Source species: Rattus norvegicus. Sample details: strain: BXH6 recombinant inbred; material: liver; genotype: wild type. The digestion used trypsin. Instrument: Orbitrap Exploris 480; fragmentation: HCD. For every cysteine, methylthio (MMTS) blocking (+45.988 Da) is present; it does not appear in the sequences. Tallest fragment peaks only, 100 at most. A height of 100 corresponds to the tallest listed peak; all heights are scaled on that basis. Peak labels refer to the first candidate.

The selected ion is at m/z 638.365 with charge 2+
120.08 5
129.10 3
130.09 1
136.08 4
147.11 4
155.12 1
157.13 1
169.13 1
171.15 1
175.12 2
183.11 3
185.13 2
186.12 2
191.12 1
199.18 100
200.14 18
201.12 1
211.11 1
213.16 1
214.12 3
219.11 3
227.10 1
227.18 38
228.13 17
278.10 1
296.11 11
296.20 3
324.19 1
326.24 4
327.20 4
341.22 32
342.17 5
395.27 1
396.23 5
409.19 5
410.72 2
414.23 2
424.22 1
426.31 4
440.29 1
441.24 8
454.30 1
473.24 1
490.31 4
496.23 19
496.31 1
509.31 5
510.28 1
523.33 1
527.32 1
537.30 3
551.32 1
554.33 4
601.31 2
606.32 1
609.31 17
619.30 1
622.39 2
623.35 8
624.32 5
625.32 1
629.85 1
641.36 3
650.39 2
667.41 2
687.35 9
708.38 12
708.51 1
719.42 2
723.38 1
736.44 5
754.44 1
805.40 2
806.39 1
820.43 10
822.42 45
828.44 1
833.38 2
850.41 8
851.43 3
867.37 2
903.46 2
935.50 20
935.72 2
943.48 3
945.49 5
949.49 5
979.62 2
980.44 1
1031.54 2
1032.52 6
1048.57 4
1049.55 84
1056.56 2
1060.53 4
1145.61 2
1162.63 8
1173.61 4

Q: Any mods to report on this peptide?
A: No modifications to list.

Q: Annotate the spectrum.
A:
| m/z | ion |
|---|---|
| 147.11 | y1 +K |
| 296.11 | y2 +C |
| 409.19 | y3 +I |
| 496.23 | y4 +S |
| 609.31 | y5 +L |
| 708.38 | y6 +V |
| 822.42 | y7 +N |
| 935.50 | y8 +I |
| 1049.55 | y9 +N |
| 1162.63 | y10 +I |
| 227.18 | b2 +LI |
| 341.22 | b3 +N |
| 454.30 | b4 +I |
| 667.41 | b6 +NV |
| 129.10 | y1-H2O |
| 130.09 | y1-NH3 |
| 278.10 | y2-H2O |
| 1031.54 | y9-H2O |
| 1032.52 | y9-NH3 |
| 1145.61 | y10-NH3 |
| 324.19 | b3-NH3 |
| 551.32 | b5-NH3 |
| 650.39 | b6-NH3 |
| 199.18 | a2 |
| 426.31 | a4 |
| 629.85 | parent-NH3++ |
| 183.11 | LS-H2O internal |
| 186.12 | NV-CO internal |
| 200.14 | IN-CO internal |
| 201.12 | LS internal |
| 213.16 | VL internal |
| 214.12 | NV internal |
| 228.13 | IN internal |
| 327.20 | INV internal |
| 414.23 | NVLS internal |
| 440.29 | INVL internal |
| 441.24 | NINV internal |

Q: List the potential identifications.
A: LININVLSICK
Reliability: 0.99

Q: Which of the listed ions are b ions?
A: b2, b3, b4 and b6.

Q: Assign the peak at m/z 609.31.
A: Ion: y5. m/z: 609.31. Corresponds to the last 5 residues (LSICK), charge 1+.

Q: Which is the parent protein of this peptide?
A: Very-long-chain 3-oxoacyl-CoA reductase (Hsd17b12, Q6P7R8), residues 157 to 167.